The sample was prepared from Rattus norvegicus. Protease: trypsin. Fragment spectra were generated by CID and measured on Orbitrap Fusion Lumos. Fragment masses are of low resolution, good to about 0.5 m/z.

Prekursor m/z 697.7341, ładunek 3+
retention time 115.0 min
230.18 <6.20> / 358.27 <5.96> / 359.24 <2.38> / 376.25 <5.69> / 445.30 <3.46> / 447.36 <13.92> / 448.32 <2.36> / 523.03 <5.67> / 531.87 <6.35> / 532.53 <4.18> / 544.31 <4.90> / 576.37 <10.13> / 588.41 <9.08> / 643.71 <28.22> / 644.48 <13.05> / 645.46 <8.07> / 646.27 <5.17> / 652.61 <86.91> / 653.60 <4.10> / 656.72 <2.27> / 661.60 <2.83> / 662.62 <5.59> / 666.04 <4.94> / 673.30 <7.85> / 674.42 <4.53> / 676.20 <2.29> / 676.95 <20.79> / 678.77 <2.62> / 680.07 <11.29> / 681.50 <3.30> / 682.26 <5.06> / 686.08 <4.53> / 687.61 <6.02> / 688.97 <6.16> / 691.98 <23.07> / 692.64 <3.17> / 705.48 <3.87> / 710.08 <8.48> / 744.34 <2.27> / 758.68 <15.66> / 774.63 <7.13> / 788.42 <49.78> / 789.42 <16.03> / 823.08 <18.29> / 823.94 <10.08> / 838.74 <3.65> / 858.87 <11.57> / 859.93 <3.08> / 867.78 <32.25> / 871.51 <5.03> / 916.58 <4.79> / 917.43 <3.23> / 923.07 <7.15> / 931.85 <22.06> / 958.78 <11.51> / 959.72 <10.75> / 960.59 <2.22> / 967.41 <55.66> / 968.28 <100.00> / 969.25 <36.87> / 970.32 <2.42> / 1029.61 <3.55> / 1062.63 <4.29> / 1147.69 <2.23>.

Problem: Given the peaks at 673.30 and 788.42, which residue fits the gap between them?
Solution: The observed gap, 115.12, agrees with the residue mass of aspartate (D), 115.03.

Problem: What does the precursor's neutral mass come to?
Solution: 2090.180 Da, from (m/z − 1.00728) × 3.

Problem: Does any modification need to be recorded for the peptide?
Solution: Yes, the peptide is modified: a TMT 6/10/11-plex tag on the N-terminus, a TMT 6/10/11-plex tag on K8 and a TMT 6/10/11-plex tag on K12.

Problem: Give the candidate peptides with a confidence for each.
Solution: (+229.16)-QSVEDQIK(+229.16)EEAK(+229.16) [0.99]

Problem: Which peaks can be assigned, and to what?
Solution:
376.25	y1
447.36	y2
576.37	y3
705.48	y4
1062.63	y5
531.87	y5^2
588.41	y6^2
652.61	y7^2
710.08	y8^2
774.63	y9^2
867.78	y11^2
445.30	b2
544.31	b3
673.30	b4
788.42	b5
916.58	b6
1029.61	b7
758.68	b9^2
823.08	b10^2
643.71	y7-18^2 or y7-17^2
858.87	b11^2 or y11-18^2
691.98	precursor-18^3
448.32	y2 isotope
674.42	b4 isotope
789.42	b5 isotope
917.43	b6 isotope